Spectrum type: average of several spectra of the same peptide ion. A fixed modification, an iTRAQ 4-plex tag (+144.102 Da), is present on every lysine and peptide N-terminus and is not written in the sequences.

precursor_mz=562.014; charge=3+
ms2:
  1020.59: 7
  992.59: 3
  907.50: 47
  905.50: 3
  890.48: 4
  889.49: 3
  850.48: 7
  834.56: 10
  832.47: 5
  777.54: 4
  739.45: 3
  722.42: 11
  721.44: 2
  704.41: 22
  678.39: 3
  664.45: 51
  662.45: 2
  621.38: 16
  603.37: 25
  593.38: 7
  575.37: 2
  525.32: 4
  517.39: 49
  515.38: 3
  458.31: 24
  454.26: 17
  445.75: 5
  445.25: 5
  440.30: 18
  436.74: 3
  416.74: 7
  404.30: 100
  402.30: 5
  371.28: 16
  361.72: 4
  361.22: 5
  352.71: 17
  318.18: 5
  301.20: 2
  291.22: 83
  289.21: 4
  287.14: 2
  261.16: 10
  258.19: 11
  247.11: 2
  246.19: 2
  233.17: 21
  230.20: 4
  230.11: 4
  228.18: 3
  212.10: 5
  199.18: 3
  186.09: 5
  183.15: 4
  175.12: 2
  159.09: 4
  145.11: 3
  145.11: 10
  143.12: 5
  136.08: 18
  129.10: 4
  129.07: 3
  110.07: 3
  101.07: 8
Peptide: IISYTQGLFLLK - 0.99
Cleavages seen: 11 of 11 | Residues whose order the peaks leave open: none
Fragment annotation: 291.22 = y1, 404.30 = y2, 517.39 = y3, 664.45 = y4, 777.54 = y5, 834.56 = y6, 258.19 = b1, 371.28 = b2, 458.31 = b3, 621.38 = b4, 722.42 = b5, 850.48 = b6, 907.50 = b7, 1020.59 = b8, 440.30 = b3-H2O, 603.37 = b4-H2O, 704.41 = b5-H2O, 832.47 = b6-H2O, 889.49 = b7-H2O, 890.48 = b7-NH3, 230.20 = a1, 593.38 = a4, 992.59 = a8, 186.09 = QG internal, 212.10 = TQ-H2O internal, 230.11 = TQ internal, 233.17 = LF-CO internal, 261.16 = LF internal, 287.14 = TQG internal, 318.18 = GLF internal, 101.07 = immonium Q, 136.08 = immonium Y, 145.11 = tag ion

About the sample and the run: Sample species: Plasmodium falciparum. Precursor fragmentation: HCD.